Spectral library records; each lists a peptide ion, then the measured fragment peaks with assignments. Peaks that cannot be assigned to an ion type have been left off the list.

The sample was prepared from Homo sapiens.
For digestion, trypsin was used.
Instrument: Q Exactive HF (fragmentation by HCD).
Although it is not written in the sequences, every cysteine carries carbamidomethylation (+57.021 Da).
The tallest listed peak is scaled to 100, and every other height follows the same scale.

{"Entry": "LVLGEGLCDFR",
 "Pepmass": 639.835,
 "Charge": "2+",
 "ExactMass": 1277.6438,
 "ions": [[120.082,20,"F immonium"],[158.094,2,"y1-NH3"],[171.115,8,"int. LG"],[175.121,10,"y1"],[185.166,67,"a2"],[187.073,3,"int. GE"],[213.161,46,"b2"],[244.094,4,"int. GEG"],[300.157,8,"int. LGE"],[322.190,50,"y2"],[357.179,3,"int. LGEG"],[597.245,15,"y4"],[710.336,10,"y5"],[767.356,43,"y6"],[896.405,16,"y7"],[953.420,100,"y8"],[1066.505,97,"y9"]]}
ID confidence: high, 99%

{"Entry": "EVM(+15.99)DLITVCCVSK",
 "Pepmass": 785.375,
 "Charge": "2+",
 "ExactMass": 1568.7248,
 "ions": [[129.103,10,"y1-H2O"],[147.114,5,"y1"],[201.125,27,"a2"],[234.146,9,"y2"],[263.072,27,"int. M(+15.99)D"],[358.145,39,"b3-H2O"],[376.156,34,"b3"],[473.173,93,"b4-H2O"],[493.250,9,"y4"],[653.279,52,"y5"],[752.351,26,"y6"],[853.395,100,"y7"],[966.477,65,"y8"],[1079.552,12,"y9"],[1194.593,11,"y10"]]}
ID confidence: high, 99%

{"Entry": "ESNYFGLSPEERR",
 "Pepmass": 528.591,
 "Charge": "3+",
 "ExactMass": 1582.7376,
 "ions": [[120.081,7,"F immonium"],[136.076,34,"Y immonium"],[175.120,20,"y1"],[199.072,5,"b2-H2O"],[313.116,20,"b3-H2O"],[331.222,6,"y2"],[335.170,6,"y5-NH3^2+"],[343.683,6,"y5^2+"],[387.202,17,"y6^2+"],[472.254,100,"y8^2+"],[545.789,81,"y9^2+"],[627.323,17,"y10^2+"],[669.329,18,"y5-NH3"],[684.343,18,"y11^2+"],[727.861,8,"y12^2+"],[756.365,6,"y6-NH3"]]}
ID confidence: high, 99%